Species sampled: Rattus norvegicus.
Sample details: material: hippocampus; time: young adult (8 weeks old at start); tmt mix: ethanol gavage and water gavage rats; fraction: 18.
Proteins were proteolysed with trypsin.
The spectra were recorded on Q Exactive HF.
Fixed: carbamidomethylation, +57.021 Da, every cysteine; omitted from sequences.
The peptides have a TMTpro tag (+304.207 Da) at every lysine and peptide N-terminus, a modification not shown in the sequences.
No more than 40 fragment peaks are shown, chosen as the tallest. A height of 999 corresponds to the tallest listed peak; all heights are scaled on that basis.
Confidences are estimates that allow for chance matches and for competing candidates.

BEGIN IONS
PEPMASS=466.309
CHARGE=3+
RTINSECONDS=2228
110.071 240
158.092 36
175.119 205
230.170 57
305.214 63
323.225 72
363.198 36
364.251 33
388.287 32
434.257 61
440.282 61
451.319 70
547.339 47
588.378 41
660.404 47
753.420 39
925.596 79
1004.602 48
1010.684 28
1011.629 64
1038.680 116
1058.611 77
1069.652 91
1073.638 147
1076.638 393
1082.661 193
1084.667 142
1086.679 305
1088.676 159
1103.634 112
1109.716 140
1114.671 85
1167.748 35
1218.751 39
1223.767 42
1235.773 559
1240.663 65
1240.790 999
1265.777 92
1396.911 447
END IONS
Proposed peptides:
- KSTIALR (probable)
Elemental formula: C50[13C]14H115N13[15N]4O16 | Share of listed intensity explained: 21%
Interpreted peaks: y1-NH3 = 158.092; y1 = 175.119; whole tag = 305.214; y6 = 660.404; b3 = 925.596; a4 = 1010.684; b4 = 1038.680; b5 = 1109.716; precursor = 1396.911